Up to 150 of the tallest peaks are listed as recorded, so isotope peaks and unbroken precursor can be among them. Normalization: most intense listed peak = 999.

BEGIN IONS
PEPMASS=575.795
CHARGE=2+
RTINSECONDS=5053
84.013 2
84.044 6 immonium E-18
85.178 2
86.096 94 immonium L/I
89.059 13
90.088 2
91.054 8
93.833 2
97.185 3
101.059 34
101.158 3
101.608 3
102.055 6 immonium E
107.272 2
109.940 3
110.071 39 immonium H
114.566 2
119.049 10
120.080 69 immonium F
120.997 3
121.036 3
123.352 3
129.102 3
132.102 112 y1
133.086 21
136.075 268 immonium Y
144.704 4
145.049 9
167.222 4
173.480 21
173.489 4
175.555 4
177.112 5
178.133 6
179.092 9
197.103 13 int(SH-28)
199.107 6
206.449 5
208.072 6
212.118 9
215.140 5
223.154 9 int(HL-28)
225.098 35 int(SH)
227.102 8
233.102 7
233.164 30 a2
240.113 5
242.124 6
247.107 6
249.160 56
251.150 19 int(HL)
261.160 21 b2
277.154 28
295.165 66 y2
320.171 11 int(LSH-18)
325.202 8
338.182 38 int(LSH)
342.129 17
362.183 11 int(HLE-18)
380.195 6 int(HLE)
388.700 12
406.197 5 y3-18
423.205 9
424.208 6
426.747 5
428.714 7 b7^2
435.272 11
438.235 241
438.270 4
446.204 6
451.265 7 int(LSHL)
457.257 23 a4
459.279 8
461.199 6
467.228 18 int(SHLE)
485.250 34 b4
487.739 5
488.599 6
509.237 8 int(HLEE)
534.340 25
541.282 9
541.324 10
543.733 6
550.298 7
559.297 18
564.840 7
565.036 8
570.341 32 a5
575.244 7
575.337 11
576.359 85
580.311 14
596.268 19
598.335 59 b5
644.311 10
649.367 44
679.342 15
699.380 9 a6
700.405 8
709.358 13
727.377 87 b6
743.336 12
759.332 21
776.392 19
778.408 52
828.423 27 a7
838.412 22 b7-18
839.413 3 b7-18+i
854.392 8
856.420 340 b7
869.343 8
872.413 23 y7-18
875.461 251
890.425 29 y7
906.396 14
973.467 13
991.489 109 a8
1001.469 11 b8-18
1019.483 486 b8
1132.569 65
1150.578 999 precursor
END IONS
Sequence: FLSHLEEYL - 0.99
Modifications: none
Theoretical neutral mass: 1149.5706 Da
Share of listed intensity explained: 69%
Cleavages seen: 6 of 8
From protein: Activity-regulated cytoskeleton-associated protein (ARC, Q7LC44)
Protein positions: 220-228
Precursor neutral mass: 1149.575 Da
Likely also present: YLPEDFIRV, charge 2, m/z 576.31; its peaks: b2 277.154, y4 534.340, y5 649.367, y6 778.408, y7 875.461

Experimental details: Sample origin: Homo sapiens. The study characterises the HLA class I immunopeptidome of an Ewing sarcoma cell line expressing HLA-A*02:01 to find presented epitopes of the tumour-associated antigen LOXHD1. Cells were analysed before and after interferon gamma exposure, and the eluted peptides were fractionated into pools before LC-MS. Sample details: run type: fraction series; strain: SK-N-MC expressing HLA-A*02:01; material: cells; health: Ewing sarcoma; treatment: untreated; extract: HLA class I peptides (bb7.2 immunoprecipitation); fraction: 1. There was no protease digestion in this experiment. Mass spectrometer used: Orbitrap Fusion.